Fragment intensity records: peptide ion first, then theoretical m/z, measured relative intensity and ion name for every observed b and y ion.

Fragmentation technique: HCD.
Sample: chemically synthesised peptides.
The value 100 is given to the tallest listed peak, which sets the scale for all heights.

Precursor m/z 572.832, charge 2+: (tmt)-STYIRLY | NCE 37
182.081 14 y1
295.165 7 y2
317.202 10 b1
418.250 25 b2
425.753 66 b5^2
482.295 10 b6^2
564.350 7 y4
581.313 100 b3
694.397 39 b4
727.414 9 y5
828.461 19 y6

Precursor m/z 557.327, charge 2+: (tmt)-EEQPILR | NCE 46
175.119 100 y1
288.203 11 y2
359.213 34 b1
401.287 2 y3
488.255 60 b2
498.340 19 y4
616.314 98 b3
626.398 11 y5
713.367 12 b4
755.441 9 y6
826.451 5 b5

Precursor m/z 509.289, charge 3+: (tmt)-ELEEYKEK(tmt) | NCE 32
317.210 22 y3^2
359.213 4 b1
376.276 63 y1
398.742 26 y4^2
463.263 5 y5^2
472.297 7 b2
505.318 100 y2
527.785 1 y6^2
575.795 9 b7^2
601.339 23 b3
633.413 19 y3
730.382 62 b4
796.477 3 y4
893.445 27 b5
1150.583 2 b7

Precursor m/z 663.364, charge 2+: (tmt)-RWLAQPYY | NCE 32
182.081 42 y1
345.145 26 y2
378.740 10 b4^2
386.271 13 b1
442.197 36 y3
442.769 89 b5^2
491.295 66 b6^2
572.351 4 b2
572.827 29 b7^2
685.435 9 b3
756.472 35 b4
884.530 100 b5